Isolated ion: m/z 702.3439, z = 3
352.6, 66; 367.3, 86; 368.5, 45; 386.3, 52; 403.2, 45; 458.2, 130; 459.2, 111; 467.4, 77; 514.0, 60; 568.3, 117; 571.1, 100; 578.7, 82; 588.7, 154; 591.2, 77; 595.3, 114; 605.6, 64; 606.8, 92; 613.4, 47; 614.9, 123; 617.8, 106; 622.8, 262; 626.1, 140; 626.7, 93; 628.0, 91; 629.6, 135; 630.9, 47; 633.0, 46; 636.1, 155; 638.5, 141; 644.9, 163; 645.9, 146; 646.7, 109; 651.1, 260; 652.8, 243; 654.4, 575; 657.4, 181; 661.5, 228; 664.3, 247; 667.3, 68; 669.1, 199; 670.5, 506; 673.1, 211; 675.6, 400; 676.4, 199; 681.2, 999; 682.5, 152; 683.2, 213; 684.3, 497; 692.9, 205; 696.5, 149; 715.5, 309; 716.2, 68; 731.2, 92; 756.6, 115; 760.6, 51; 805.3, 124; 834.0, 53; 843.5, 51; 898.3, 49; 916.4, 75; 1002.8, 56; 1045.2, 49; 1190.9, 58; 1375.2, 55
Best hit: [+229.1629]-HGLGHGQQQQEPEM[+15.9949]QR 0.90
Elemental formula: C83[13C]4H138N29[15N]O29S; Protein: SPFH domain/band 7 family protein (PAPYR_5091, A0ABQ8UII3); Residues: 11-26; Organism: Paratrimastix pyriformis; Residues the ladder does not order: G2-G4, H5-Q7, P12-R16
Annotation:
- 715.5: b11^2
- 651.1: b10^2
- 696.5: prec-H2O^3
- 805.3: y6
- 756.6: y12^2
- 595.3: y9^2
- 367.3: b1
- 467.4: y7^2
- 403.2: y6^2

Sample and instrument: The sample was sourced from Paratrimastix pyriformis. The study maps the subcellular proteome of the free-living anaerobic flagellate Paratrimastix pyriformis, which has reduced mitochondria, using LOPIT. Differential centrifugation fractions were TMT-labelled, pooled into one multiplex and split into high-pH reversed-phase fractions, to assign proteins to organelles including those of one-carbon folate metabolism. Sample conditions: material: cells; tmt channels: differential centrifugation subcellular fractions (LOPIT). The peptides result from digestion with trypsin. Precursors were fragmented using CID; instrument: Orbitrap Fusion. The fragment scans are low resolution (about ±0.5 m/z).